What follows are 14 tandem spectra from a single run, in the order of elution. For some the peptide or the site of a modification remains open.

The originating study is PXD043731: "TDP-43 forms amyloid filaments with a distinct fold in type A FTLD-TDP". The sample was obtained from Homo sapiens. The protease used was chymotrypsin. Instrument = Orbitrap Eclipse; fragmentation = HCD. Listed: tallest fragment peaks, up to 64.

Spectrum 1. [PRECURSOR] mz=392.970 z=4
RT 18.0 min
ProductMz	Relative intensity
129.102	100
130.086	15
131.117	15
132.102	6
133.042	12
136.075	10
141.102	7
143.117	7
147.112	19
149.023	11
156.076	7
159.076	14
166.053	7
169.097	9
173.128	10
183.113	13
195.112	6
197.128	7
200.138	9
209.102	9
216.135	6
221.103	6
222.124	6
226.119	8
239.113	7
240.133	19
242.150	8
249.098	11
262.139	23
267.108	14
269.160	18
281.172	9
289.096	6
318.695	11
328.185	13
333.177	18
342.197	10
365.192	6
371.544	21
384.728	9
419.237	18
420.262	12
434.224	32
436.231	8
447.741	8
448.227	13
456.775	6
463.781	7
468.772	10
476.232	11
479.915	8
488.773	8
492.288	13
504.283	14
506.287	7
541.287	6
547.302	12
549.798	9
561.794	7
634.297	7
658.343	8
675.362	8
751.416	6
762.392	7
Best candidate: HEKGLVKGAC[+57.0215]QKTL
Conf.: 0.60
Lower-ranked matches: other (0.40)
Neutral mass: 1567.851 Da
Interpreted peaks:
b2 267.108
b5-H2O 547.302
imm(C(cam)) 133.042
b2-H2O 249.098
a2 239.113
y1 132.102

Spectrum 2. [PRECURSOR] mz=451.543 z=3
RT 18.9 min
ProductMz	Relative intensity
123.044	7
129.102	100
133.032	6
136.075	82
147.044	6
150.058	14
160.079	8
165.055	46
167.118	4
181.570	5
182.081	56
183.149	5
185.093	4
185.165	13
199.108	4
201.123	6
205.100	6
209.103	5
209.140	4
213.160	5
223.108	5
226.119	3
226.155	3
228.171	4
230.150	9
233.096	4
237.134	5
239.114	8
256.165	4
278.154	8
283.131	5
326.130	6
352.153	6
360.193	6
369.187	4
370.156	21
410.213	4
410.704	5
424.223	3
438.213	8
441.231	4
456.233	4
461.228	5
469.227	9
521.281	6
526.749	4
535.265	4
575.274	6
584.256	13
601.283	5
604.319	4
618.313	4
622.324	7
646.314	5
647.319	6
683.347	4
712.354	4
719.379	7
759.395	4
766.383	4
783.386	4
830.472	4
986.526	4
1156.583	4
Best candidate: MTHVDKAEGTTY
Conf.: 0.99
Lower-ranked matches: none close
Chemical formula: C57H89N15O21S; Neutral mass: 1351.607 Da
Interpreted peaks:
imm(Y) 136.075
y1 182.081
b3 370.156
b5 584.256
b4 469.227
b3-H2O 352.153
a2 205.100
y2 283.131
a4 441.231
b2 233.096
b10-H2O 2+ 526.749
b7 783.386
b6 712.354

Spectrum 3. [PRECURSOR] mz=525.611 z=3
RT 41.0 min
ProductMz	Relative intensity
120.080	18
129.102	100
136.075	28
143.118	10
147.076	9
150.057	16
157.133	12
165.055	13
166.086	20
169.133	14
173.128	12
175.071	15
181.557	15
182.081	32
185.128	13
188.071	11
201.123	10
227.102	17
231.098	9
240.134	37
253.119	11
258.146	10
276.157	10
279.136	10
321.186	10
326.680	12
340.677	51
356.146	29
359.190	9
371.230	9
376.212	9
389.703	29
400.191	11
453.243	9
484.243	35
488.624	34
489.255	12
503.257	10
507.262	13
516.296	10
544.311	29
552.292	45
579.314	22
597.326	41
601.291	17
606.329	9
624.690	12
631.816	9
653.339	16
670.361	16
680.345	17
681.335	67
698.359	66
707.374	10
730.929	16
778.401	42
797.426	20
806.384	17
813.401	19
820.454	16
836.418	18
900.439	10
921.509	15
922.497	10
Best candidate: QAVRNEVPEEKLY
Conf.: 0.90
Lower-ranked matches: none close
Chemical formula: C69H111N19O23; Neutral mass: 1573.811 Da
Interpreted peaks:
y5 681.335
b6 698.359
b6-H2O 2+ 340.677
y6 778.401
internal PEEKL 597.326
internal PEEK 484.243
y1 182.081
y6 2+ 389.703
internal PEE 356.146
imm(Y) 136.075
b7 797.426
b6-H2O 680.345
a6 670.361
internal RNE 400.191
b9-H2O 2+ 503.257
b5-H2O 2+ 276.157
internal EKL 371.230

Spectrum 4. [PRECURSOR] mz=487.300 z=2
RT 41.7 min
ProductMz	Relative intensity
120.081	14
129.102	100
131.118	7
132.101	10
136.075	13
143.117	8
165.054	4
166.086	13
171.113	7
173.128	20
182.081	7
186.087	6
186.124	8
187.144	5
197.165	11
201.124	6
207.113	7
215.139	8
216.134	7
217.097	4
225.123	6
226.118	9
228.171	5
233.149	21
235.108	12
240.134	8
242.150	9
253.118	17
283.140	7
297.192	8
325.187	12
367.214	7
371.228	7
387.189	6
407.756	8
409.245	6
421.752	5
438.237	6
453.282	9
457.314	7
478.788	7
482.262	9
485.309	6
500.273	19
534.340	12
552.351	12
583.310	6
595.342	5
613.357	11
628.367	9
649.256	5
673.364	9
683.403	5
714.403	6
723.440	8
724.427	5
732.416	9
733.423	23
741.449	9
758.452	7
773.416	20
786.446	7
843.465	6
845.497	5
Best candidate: KIEEKITL
Conf.: 0.90
Lower-ranked matches: none close
Chemical formula: C44H80N10O14; Neutral mass: 972.585 Da
Interpreted peaks:
y2 233.149
b4 500.273
y1 132.101
b6 741.449
y6 732.416
b5 628.367
b4-H2O 482.262
b6-H2O 723.440
y2-H2O 215.139
b3 371.228
precursor-NH3 2+ 478.788
internal EEK 387.189
y6-H2O 714.403
b7 2+ 421.752
y7 845.497
b6-NH3 724.427

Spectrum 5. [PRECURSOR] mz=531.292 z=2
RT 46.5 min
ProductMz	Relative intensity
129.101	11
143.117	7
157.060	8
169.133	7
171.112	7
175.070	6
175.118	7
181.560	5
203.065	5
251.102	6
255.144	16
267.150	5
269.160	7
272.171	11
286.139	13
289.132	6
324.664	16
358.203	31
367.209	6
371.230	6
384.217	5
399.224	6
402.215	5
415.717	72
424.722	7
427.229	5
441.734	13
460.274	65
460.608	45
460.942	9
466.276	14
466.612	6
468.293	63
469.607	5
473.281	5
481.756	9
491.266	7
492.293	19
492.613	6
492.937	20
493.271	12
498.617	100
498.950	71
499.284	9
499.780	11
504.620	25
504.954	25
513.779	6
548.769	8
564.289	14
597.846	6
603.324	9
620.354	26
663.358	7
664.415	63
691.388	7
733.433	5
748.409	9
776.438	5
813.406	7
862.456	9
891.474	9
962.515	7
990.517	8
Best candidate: VADLVHSAHL
Conf.: 0.90
Lower-ranked matches: none close
Chemical formula: C47H76N14O14; Neutral mass: 1060.569 Da
Interpreted peaks:
y5 564.289
b3 286.139
y8 891.474
y9 2+ 481.756
a2 143.117
b2 171.112
y9 962.515
y2 269.160
y6 663.358
a4 371.230
b4 399.224
y4 427.229
y7 776.438
Another precursor seems to contribute: SDC[+57.0215]KIQNGAQGIRF [z=3] - b2 203.065, y4 492.293, y5 620.354, y6 691.388, y7 748.409, y8 862.456, y9 990.517

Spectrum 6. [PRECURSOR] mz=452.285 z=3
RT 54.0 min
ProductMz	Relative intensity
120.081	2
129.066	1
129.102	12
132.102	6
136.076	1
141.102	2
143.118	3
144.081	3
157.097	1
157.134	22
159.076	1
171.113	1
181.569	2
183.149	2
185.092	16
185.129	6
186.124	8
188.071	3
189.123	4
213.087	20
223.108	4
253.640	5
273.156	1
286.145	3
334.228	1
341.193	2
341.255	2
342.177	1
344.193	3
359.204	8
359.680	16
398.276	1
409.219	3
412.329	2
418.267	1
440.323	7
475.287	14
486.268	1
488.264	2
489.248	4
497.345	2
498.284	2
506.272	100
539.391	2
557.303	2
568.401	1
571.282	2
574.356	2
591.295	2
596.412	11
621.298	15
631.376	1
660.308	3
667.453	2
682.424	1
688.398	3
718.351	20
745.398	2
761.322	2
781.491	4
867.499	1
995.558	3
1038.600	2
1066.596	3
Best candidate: KLVVVGAGGVGKSAL
Conf.: 0.90
Lower-ranked matches: none close
Chemical formula: C61H111N17O17; Neutral mass: 1353.833 Da
Interpreted peaks:
y5 475.287
b6 596.412
b4 440.323
y1 132.102
b9 781.491
y8 688.398
a4 412.329
b5 539.391
b3 341.255
y6 574.356
b7 667.453
y7 631.376
y4 418.267
b7 2+ 334.228
Another precursor seems to contribute: ALPDPSRF [z=2] - b2 185.129, y3 409.219, y4 506.272, y5 621.298, y6 718.351

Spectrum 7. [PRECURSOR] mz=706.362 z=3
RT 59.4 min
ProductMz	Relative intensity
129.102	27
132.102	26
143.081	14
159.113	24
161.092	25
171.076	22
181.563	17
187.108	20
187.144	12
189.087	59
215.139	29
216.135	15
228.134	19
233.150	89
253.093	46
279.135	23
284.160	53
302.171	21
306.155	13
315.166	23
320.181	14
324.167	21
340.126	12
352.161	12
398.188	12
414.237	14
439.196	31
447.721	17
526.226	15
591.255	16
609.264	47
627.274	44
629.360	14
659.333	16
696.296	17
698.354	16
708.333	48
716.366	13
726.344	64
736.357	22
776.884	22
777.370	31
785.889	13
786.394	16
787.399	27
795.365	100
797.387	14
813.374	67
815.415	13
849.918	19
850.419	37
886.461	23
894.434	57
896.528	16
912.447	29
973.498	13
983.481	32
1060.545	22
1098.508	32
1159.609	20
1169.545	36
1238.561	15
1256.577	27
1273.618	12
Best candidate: VSHDSTVSVADASKSVQVSTL
Conf.: 0.99
Lower-ranked matches: none close
Chemical formula: C88H149N25O35; Neutral mass: 2116.064 Da
Interpreted peaks:
b8-H2O 795.365
y2 233.150
b8 813.374
b7 726.344
internal ST 189.087
b9-H2O 894.434
b7-H2O 708.333
b6-H2O 609.264
internal HD 253.093
b6 627.274
b17 2+ isotope 850.419
b12 1169.545
b10 983.481
b11 1098.508
b4 439.196
b16-NH3 2+ 777.370
b9 912.447
y2-H2O 215.139
b13 1256.577
y1 132.102
internal ST-CO 161.092
a2 159.113
internal SVQ 315.166
internal ST-H2O 171.076
b16-H2O 2+ 776.884
b15 2+ 736.357
y3-H2O 302.171
b3 324.167
b2 187.108
b17 2+ 849.918
internal VQ 228.134
b9-H2O 2+ 447.721
b16 2+ isotope 786.394
b13-H2O 1238.561
internal SK 216.135
b5 526.226
internal SVQV 414.237
y3 320.181
b16 2+ 785.889
b3-H2O 306.155
internal SHD 340.126
b8-H2O 2+ 398.188

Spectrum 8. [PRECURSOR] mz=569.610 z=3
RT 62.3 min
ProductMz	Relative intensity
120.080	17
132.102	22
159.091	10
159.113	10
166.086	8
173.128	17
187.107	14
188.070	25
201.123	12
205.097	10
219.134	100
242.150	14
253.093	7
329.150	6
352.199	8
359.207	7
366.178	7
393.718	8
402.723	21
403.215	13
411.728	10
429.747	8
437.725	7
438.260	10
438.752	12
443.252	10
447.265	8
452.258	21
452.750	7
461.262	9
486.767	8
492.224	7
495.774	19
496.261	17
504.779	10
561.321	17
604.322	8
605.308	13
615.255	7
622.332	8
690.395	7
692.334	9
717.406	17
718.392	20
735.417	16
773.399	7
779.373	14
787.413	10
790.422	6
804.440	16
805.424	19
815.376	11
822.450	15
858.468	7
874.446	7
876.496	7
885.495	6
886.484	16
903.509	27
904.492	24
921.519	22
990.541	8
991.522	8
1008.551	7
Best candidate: TIHSGPEGLSIHDGTW
Conf.: 0.90
Lower-ranked matches: none close
Chemical formula: C75H111N21O25; Neutral mass: 1705.808 Da
Interpreted peaks:
b5 496.261
b8 779.373
y7 815.376
imm(W) 159.091
y1 205.097
b14-H2O 2+ 692.334
b3 352.199
b9-H2O 874.446
y5 615.255
b9-H2O 2+ 437.725

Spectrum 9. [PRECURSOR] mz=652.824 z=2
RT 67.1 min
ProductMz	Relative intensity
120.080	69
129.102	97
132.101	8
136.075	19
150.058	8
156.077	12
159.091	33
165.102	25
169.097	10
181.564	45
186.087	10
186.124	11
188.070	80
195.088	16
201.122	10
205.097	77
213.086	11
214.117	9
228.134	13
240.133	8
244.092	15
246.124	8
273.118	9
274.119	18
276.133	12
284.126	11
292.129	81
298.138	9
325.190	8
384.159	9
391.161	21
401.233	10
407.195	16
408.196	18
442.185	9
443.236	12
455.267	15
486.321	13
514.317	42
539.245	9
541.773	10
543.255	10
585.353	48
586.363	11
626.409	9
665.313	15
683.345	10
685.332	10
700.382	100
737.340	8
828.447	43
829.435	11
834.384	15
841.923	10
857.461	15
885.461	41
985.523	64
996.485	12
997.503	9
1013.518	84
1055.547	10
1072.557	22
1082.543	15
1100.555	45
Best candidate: RMLLADQGQSW
Conf.: 0.99
Lower-ranked matches: none close
Chemical formula: C56H89N17O17S; Neutral mass: 1303.633 Da
Interpreted peaks:
b6 700.382
b9 1013.518
y2 292.129
y1 205.097
a9 985.523
b5 585.353
b10 1100.555
b7 828.447
b4 514.317
b8 885.461
imm(W) 159.091
a10 1072.557
y2-H2O 274.119
internal DQ 244.092
b10-H2O 1082.543
a8 857.461
a4 486.321
b8 2+ 443.236
b9-NH3 996.485
internal QG 186.087
b3 401.233
b10-H2O 2+ 541.773
internal GQS 273.118

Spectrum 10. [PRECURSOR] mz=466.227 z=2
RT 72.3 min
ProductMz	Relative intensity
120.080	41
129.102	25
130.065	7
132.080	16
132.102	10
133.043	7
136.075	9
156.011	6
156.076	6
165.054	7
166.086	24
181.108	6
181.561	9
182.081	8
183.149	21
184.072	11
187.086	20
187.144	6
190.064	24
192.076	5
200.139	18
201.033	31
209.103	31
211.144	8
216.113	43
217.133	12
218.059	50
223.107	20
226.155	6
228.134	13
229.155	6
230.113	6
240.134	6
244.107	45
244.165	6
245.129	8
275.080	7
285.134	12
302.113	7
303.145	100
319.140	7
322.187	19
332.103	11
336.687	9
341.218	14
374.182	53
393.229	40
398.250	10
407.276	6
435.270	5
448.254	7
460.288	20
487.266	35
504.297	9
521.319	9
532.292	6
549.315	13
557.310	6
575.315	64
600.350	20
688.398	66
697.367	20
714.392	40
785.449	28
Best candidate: GC[+57.0215]NLLAHF
Conf.: 0.99
Lower-ranked matches: none close
Chemical formula: C41H62N12O11S; Neutral mass: 930.439 Da
Interpreted peaks:
y2 303.145
y3 374.182
b2 218.059
imm(F) 120.080
y6 714.392
y4 487.266
a2 190.064
y1 166.086
y6-NH3 697.367
y5 600.350
internal LAH 322.187
internal NLL 341.218
y2-H2O 285.134
b3 332.103
imm(C(cam)) 133.043
internal LLAH 435.270

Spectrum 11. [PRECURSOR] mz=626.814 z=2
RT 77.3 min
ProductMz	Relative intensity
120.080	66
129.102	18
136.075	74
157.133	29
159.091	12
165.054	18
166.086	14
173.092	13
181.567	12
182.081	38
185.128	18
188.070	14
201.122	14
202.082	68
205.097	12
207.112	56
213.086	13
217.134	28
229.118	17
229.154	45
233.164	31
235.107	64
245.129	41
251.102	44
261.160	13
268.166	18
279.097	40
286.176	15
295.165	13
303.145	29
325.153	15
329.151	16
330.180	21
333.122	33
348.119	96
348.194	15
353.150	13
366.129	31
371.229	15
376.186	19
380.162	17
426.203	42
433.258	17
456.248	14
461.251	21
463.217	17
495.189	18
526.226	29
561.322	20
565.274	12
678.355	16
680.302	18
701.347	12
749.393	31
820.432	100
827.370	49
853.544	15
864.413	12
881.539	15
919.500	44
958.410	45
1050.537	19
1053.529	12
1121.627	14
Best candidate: ALYDENTKLW
Conf.: 0.90
Lower-ranked matches: none close
Chemical formula: C58H85N13O18; Neutral mass: 1251.613 Da
Interpreted peaks:
imm(Y) 136.075
a2 157.133
b3-H2O 330.180
b2 185.128
b4 463.217
b3 348.194
imm(W) 159.091
y1 205.097
Another precursor seems to contribute: SNMVAALREGGF [z=2] - y1 166.086, b2 202.082, b3 333.122, y5 565.274, y6 678.355, y7 749.393, y8 820.432, y9 919.500, y10 1050.537

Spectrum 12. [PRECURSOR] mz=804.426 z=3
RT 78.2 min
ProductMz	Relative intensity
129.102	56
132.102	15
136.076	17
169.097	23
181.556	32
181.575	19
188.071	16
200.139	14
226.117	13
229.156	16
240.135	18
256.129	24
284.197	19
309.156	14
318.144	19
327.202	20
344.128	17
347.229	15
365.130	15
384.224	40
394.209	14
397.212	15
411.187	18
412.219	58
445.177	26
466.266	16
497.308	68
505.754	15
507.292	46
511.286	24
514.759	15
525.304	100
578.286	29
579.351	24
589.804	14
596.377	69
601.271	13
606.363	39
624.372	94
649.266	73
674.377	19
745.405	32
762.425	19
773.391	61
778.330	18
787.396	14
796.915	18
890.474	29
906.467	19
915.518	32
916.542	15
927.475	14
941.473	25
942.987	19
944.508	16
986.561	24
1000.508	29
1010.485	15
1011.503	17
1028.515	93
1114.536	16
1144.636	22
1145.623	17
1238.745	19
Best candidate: SVGRQSSAPASPAASAAGLAGQAAKSL
Conf.: 0.90
Lower-ranked matches: none close
Chemical formula: C100H171N33O36; Neutral mass: 2410.256 Da
Interpreted peaks:
b11 1028.515
b8 773.391
y10 915.518
y21-NH3 2+ 890.474
b10 941.473
internal SAP 256.129
y11 986.561
b2-H2O 169.097
y13 1144.636
y7 674.377
y18-H2O 2+ 762.425
internal APA 240.135
y1 132.102
b11 2+ 514.759
b11-H2O 2+ 505.754
y3 347.229
b11-H2O 1010.485
b13-H2O 2+ 589.804
b3-H2O 226.117

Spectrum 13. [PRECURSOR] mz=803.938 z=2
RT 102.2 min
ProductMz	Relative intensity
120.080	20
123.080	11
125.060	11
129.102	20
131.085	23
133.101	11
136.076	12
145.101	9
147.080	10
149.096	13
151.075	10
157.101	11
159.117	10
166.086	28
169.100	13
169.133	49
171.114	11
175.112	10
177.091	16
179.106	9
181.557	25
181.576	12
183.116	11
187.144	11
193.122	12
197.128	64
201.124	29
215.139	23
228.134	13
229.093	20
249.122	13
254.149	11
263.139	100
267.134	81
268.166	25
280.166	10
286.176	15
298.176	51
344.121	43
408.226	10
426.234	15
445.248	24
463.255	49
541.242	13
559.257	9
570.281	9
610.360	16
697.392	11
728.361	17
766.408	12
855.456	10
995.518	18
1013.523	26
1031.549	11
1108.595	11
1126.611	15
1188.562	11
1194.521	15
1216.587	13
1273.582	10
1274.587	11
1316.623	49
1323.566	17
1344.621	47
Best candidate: ITALGTASSAGTLPVTF
Conf.: 0.90
Lower-ranked matches: none close
Chemical formula: C72H119N17O24; Neutral mass: 1605.861 Da
Interpreted peaks:
y2 267.134
b2-H2O 197.128
internal PVT 298.176
y4 463.255
y1 166.086
b12-H2O 1013.523
b3-H2O 268.166
y4-H2O 445.248
b2 215.139
imm(F) 120.080
b7-H2O 610.360
b13-H2O 1126.611
b3 286.176
y2-H2O 249.122
a2 187.144
b8-H2O 697.392
internal PVT-H2O 280.166
b10-H2O 855.456

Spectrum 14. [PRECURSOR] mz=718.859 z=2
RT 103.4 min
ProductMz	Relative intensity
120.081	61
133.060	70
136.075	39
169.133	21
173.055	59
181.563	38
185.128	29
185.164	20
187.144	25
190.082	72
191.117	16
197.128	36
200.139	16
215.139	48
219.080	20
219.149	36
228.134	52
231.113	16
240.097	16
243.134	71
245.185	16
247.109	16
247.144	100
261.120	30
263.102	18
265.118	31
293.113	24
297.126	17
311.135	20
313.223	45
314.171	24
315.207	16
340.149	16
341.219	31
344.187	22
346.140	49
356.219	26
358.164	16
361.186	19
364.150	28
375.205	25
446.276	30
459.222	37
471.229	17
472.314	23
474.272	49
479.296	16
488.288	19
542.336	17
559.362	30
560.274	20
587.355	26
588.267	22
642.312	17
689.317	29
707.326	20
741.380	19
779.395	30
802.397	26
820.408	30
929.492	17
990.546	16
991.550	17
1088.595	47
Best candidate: EQAIEAVQAISMF
Conf.: 0.90
Lower-ranked matches: none close
Chemical formula: C63H101N15O21S; Neutral mass: 1435.703 Da
Interpreted peaks:
imm(F) 120.081
b3-H2O 311.135
b7 741.380
b6 642.312
y2 297.126
b2-H2O 240.097